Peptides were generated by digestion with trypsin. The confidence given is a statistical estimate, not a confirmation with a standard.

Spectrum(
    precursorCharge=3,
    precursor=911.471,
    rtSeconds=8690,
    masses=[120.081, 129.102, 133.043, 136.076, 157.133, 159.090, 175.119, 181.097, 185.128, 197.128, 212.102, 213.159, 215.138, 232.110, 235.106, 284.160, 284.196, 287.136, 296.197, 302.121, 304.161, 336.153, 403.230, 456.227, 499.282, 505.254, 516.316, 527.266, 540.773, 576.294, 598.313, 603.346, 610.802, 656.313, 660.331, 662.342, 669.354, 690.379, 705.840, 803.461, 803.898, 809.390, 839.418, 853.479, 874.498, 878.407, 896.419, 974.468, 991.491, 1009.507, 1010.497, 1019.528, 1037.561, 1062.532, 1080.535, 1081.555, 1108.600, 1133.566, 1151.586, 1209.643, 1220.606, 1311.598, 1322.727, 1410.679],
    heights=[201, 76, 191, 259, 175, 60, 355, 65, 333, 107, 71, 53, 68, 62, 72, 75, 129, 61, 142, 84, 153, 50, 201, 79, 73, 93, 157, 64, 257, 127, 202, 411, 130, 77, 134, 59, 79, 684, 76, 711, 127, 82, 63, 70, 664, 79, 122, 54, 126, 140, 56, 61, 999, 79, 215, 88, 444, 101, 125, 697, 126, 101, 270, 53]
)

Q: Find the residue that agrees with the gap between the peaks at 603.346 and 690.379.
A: It works out to 87.033, which fits serine (S) (residue mass 87.032).

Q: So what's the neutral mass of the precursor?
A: 2731.391 Da, i.e. (m/z − 1.00728) × 3.

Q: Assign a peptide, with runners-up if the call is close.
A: AIVNTYM(+15.99)SLAAC(+57.02)VITAYALSSLVER, firm

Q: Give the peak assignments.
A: {"175.119": "y1 +R", "304.161": "y2 +E", "403.230": "y3 +V", "516.316": "y4 +L", "603.346": "y5 +S", "690.379": "y6 +S", "803.461": "y7 +L", "874.498": "y8 +A", "1037.561": "y9 +Y", "1108.600": "y10 +A", "1209.643": "y11 +T", "1322.727": "y12 +I", "185.128": "b2 +AI", "284.196": "b3 +V", "499.282": "b5 +NT", "662.342": "b6 +Y", "809.390": "b7 +M(+15.99)", "896.419": "b8 +S", "1009.507": "b9 +L", "1080.535": "b10 +A", "1151.586": "b11 +A", "1311.598": "b12 +C(+57.02)", "1410.679": "b13 +V", "287.136": "y2-NH3", "878.407": "b8-H2O", "991.491": "b9-H2O", "1062.532": "b10-H2O", "1133.566": "b11-H2O", "157.133": "a2", "197.128": "internal IT-H2O", "213.159": "internal IV", "215.138": "internal IT", "235.106": "internal AY", "336.153": "internal TAY", "133.043": "C(cam) immonium", "136.076": "Y immonium"}

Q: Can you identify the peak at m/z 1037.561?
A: The identity of the m/z 1037.561 peak is y9: the last 9 residues (YALSSLVER), charge 1+.

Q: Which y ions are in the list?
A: y1, y2, y3, y4, y5, y6, y7, y8, y9, y10, y11 and y12.

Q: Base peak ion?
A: mz=1037.561; ion=y9; description=the last 9 residues (YALSSLVER), charge 1+